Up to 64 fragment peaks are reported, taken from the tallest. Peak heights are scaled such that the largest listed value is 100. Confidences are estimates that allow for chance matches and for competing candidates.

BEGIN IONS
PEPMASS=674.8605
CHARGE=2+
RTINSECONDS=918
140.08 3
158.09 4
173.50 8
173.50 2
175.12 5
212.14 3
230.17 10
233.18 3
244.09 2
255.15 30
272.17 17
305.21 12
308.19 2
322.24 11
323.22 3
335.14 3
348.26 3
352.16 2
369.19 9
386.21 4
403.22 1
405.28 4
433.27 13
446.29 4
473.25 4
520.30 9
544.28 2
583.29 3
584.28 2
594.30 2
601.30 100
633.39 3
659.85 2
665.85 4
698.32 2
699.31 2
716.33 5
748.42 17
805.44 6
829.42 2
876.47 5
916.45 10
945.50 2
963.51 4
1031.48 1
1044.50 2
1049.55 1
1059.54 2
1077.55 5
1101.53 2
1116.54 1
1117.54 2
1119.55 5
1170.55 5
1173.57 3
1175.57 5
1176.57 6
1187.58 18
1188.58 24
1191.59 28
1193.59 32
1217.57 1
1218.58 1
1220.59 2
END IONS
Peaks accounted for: 175.12 -> y1 +R, 272.17 -> y2 +P, 386.21 -> y3 +N, 473.25 -> y4 +S, 544.28 -> y5 +A, 601.30 -> y6 +G, 716.33 -> y7 +D, 829.42 -> y8 +L, 916.45 -> y9 +S, 433.27 -> b1 +(+304.21)-Q, 520.30 -> b2 +S, 633.39 -> b3 +L, 748.42 -> b4 +D, 805.44 -> b5 +G, 876.47 -> b6 +A, 963.51 -> b7 +S, 1077.55 -> b8 +N, 158.09 -> y1-NH3, 255.15 -> y2-NH3, 369.19 -> y3-NH3, 583.29 -> y6-H2O, 584.28 -> y6-NH3, 698.32 -> y7-H2O, 699.31 -> y7-NH3, 945.50 -> b7-H2O, 1059.54 -> b8-H2O, 405.28 -> a1, 1049.55 -> a8, 665.85 -> prec-H2O^2+, 244.09 -> internal DGA, 305.21 -> whole tag
Putative IDs:
* (+304.21)-QSLDGASNPR: 99%
PTMs: a TMTpro tag on the N-terminus; Formula: C49[13C]7H94N16[15N]2O20; Monoisotopic mass: 1347.7067 Da; Precursor error: -0.2 ppm; Bond coverage: 9 of 9; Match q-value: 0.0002; Organism: Rattus norvegicus; Order taken from the database: none

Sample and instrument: The sample originates from Rattus norvegicus. Conditions of this sample: material: whole brain. enzyme=trypsin. The peptide ions were fragmented by HCD; the mass spectrometer was Orbitrap Fusion.